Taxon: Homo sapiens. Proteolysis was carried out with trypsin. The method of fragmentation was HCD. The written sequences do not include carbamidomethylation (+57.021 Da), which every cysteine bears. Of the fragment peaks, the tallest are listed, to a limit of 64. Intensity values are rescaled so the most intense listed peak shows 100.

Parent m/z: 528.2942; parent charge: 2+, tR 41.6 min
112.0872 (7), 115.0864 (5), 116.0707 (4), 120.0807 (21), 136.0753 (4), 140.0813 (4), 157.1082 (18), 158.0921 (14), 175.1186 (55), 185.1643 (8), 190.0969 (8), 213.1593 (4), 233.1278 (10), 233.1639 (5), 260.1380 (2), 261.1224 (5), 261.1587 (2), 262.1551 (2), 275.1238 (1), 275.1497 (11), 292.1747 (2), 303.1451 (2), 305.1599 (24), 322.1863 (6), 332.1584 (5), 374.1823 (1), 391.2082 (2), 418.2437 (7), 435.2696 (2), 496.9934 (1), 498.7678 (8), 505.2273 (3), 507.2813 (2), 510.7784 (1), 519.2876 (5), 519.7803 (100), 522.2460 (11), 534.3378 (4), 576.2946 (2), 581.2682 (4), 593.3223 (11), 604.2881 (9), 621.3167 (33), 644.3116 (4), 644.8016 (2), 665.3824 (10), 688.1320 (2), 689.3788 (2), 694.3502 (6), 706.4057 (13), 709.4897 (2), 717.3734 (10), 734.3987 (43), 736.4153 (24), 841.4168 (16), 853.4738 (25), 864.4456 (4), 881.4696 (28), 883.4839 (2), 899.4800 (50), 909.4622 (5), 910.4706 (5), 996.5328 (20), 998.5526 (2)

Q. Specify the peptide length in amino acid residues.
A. It contains 8 residues.

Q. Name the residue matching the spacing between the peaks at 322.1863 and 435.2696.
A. Between the peaks lies a gap of 113.0833, matching leucine or isoleucine (L/I), for which the residue mass is 113.0841.

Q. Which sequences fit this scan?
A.
- RYAMVLFR: 0.99

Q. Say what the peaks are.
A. 175.1186 y1; 322.1863 y2; 435.2696 y3; 534.3378 y4; 665.3824 y5; 736.4153 y6; 899.4800 y7; 391.2082 b3; 522.2460 b4; 621.3167 b5; 734.3987 b6; 881.4696 b7; 157.1082 y1-H2O; 158.0921 y1-NH3; 305.1599 y2-NH3; 418.2437 y3-NH3; 303.1451 b2-NH3; 374.1823 b3-NH3; 505.2273 b4-NH3; 604.2881 b5-NH3; 717.3734 b6-NH3; 864.4456 b7-NH3; 292.1747 a2; 593.3223 a5; 706.4057 a6; 853.4738 a7; 519.2876 p-H2O++; 519.7803 p-NH3++; 185.1643 int. VL-CO; 213.1593 int. VL; 233.1639 int. LF-CO; 261.1587 int. LF; 112.0872 immonium R-NH3; 120.0807 immonium F; 136.0753 immonium Y

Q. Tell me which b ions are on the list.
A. b3, b4, b5, b6 and b7.

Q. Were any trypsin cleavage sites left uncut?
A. 1: after R1.

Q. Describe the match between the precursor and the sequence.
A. Against the calculated m/z of 528.2946, the error is -0.7 ppm.